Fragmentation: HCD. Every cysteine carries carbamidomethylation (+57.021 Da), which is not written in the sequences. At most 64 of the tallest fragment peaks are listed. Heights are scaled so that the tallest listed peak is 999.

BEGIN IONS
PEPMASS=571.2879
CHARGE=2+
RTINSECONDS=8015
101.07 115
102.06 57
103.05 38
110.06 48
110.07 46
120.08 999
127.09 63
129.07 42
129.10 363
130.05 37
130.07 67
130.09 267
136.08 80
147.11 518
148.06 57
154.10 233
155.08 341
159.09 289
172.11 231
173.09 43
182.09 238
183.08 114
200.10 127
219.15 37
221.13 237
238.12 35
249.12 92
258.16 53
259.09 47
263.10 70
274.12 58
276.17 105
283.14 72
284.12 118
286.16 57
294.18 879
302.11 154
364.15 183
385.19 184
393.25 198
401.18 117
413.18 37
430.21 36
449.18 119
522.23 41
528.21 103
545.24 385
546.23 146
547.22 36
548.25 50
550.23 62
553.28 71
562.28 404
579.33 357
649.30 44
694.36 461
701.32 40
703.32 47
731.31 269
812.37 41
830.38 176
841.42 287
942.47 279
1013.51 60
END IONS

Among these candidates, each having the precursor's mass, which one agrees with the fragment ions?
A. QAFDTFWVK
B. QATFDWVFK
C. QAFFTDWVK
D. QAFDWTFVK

(B)
Series b and y, matched ions: 5 for A, 9 for B, 4 for C and 5 for D.

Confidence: 0.99
Marked peaks: 101.07 = a1, 120.08 = imm. F, 129.10 = y1-H2O, 130.09 = y1-NH3, 147.11 = y1, 155.08 = AT-H2O internal, 159.09 = imm. W, 172.11 = a2, 173.09 = AT internal, 182.09 = b2-H2O, 183.08 = b2-NH3, 200.10 = b2, 221.13 = TF-CO internal, 249.12 = TF internal, 258.16 = WV-CO internal, 263.10 = FD internal, 274.12 = DW-CO internal, 276.17 = y2-H2O, 283.14 = b3-H2O, 284.12 = b3-NH3, 286.16 = WV internal, 294.18 = y2, 302.11 = DW internal, 364.15 = TFD internal, 393.25 = y3, 401.18 = DWV internal, 430.21 = b4-H2O, 449.18 = FDW internal, 545.24 = b5-H2O, 548.25 = FDWV internal, 550.23 = TFDW internal, 562.28 = parent-H2O^2, 579.33 = y4, 694.36 = y5, 731.31 = b6-H2O, 830.38 = b7-H2O, 841.42 = y6, 942.47 = y7, 1013.51 = y8